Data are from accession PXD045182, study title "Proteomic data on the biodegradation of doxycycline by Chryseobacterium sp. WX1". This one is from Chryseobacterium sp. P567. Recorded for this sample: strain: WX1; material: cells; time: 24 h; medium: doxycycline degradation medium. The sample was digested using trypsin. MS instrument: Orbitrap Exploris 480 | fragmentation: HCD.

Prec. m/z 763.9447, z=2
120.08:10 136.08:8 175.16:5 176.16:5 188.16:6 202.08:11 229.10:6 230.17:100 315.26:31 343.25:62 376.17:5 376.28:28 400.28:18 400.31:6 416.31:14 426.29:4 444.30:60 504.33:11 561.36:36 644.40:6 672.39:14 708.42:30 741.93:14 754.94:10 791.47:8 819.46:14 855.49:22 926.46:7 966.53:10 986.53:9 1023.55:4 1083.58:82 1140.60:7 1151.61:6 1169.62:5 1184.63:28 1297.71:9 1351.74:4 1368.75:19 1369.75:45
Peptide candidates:
1. (+229.16)-LTPMFFGQK(+229.16)	confident
Explained intensity: 78%
Order taken from the database: none
Interpreted peaks: {"120.08": "imm. F", "229.10": "int PM", "230.17": "whole tag", "315.26": "a1+", "343.25": "b1+", "376.17": "int PMF", "376.28": "y1+", "416.31": "a2+", "426.29": "b2-H2O+", "444.30": "b2+", "504.33": "y2+", "561.36": "y3+", "644.40": "a4+", "672.39": "b4+", "708.42": "y4+", "754.94": "p-H2O++", "791.47": "a5+", "819.46": "b5+", "855.49": "y5+", "966.53": "b6+", "986.53": "y6+", "1023.55": "b7+", "1083.58": "y7+", "1151.61": "b8+", "1184.63": "y8+"}